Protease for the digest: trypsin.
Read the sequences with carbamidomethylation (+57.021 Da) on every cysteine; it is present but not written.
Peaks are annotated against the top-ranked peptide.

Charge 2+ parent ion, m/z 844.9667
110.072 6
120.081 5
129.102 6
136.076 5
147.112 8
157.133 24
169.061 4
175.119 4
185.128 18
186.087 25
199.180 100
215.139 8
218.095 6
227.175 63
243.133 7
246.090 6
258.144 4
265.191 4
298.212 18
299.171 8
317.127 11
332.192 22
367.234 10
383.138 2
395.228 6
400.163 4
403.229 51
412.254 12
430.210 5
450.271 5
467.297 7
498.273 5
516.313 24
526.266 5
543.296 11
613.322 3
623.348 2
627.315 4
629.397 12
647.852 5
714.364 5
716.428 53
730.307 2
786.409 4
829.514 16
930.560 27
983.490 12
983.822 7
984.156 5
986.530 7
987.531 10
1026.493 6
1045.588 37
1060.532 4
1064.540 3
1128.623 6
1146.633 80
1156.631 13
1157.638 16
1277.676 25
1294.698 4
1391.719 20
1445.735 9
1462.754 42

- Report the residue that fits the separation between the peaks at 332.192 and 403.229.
  The spacing of 71.037 matches alanine (A), whose residue mass is 71.037.

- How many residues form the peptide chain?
  Length: 16 residues.

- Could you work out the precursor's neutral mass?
  Evaluating 2 × (m/z − 1.00728) gives 1687.919 Da.

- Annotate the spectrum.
  147.112,y1
332.192,y3
403.229,y4
516.313,y5
629.397,y6
716.428,y7
829.514,y8
930.560,y9
1045.588,y10
1146.633,y11
1277.676,y12
1391.719,y13
1462.754,y14
227.175,b2
298.212,b3
412.254,b4
543.296,b5
1060.532,b10
129.102,y1-H2O
258.144,y2-NH3
1128.623,y11-H2O
1445.735,y14-NH3
395.228,b4-NH3
526.266,b5-NH3
627.315,b6-NH3
199.180,a2
186.087,internal AN
215.139,internal TI
218.095,internal NM-CO
246.090,internal NM
299.171,internal IAN
317.127,internal ANM
430.210,internal IANM

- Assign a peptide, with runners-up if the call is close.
  LIANMTDTISLIAGQK
Match confidence: very high, 99%
Further peaks fit a co-eluting peptide: AIIEPGGSIRDDEVIEAANEHGISLYFTTVR/4 at m/z 843.93, with y1 175.119, b2 185.128, y5 623.348, y6 786.409, y8 986.530, y10 1156.631